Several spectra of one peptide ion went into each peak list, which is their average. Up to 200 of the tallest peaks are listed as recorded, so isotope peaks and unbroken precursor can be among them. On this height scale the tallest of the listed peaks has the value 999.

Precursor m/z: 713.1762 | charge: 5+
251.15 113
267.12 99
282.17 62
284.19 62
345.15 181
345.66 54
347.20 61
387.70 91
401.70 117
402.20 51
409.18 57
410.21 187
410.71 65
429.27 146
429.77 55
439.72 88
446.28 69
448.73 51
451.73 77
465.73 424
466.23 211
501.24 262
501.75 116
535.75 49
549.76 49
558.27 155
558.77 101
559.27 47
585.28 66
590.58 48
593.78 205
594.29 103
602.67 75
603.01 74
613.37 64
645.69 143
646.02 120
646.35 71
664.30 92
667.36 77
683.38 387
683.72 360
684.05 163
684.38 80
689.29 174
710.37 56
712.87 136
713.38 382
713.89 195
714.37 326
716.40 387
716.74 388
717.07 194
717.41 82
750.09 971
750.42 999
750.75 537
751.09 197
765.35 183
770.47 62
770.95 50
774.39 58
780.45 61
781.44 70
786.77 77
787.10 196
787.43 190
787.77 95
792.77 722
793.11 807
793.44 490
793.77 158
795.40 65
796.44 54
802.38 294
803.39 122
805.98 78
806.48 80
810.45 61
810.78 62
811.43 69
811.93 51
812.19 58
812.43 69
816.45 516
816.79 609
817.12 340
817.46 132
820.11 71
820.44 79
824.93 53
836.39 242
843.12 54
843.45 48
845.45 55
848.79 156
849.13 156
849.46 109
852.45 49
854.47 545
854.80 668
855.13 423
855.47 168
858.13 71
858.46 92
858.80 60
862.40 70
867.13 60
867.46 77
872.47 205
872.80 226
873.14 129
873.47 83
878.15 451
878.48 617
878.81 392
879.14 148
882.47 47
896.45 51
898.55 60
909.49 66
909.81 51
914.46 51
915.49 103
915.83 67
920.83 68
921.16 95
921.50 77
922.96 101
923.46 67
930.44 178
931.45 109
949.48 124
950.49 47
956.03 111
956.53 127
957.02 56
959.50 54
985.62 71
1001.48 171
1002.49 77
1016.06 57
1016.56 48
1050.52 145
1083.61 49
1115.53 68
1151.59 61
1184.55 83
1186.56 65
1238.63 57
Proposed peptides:
- LHGHEDLQANAQTVLEVLRSGSAYDRVTALAAR 90%
Modifications: none
Elemental formula: C152H249N49O50
Theoretical neutral mass: 3560.8448 Da
Backbone bonds with an ion: 13 of 32
Protein: Bifunctional protein TrpGD (trpGD, P00904)
What each peak is:
251.15 b2
345.15 b6^2+
345.66 b6^2+ 13C
401.70 b7^2+
402.20 b7^2+ 13C
429.27 y8^2+
429.77 y8^2+ 13C
465.73 b8^2+
466.23 b8^2+ 13C
501.24 b9^2+
501.75 b9^2+ 13C
549.76 b10-NH3^2+
558.27 b10^2+
558.77 b10^2+ 13C
559.27 b10^2+ 13C2
585.28 b11-NH3^2+
593.78 b11^2+
594.29 b11^2+ 13C
602.67 y17^3+
603.01 y17^3+ 13C
645.69 y18^3+
646.02 y18^3+ 13C
646.35 y18^3+ 13C2
683.38 y19^3+
683.72 y19^3+ 13C
684.05 y19^3+ 13C2
684.38 y19^3+ 13C3
710.37 y14-H2O^2+
716.40 y20^3+
716.74 y20^3+ 13C
717.07 y20^3+ 13C2
717.41 y20^3+ 13C3
750.09 y21^3+
750.42 y21^3+ 13C
750.75 y21^3+ 13C2
751.09 y21^3+ 13C3
774.39 a7
792.77 y22^3+
793.11 y22^3+ 13C
793.44 y22^3+ 13C2
793.77 y22^3+ 13C3
802.38 b7
803.39 b7 13C
816.45 y23^3+
816.79 y23^3+ 13C
817.12 y23^3+ 13C2
817.46 y23^3+ 13C3
845.45 y16-NH3^2+
854.47 y24^3+
854.80 y24^3+ 13C
855.13 y24^3+ 13C2
855.47 y24^3+ 13C3
878.15 y25^3+
878.48 y25^3+ 13C
878.81 y25^3+ 13C2
879.14 y25^3+ 13C3
920.83 y26^3+
921.16 y26^3+ 13C
921.50 y26^3+ 13C2
930.44 b8
931.45 b8 13C
959.50 y18-NH3^2+
1001.48 b9
1002.49 b9 13C
1016.06 y19-NH3^2+
1016.56 y19-NH3^2+ 13C
1115.53 b10
1186.56 b11

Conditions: Organism: Escherichia coli. Precursor fragmentation: HCD.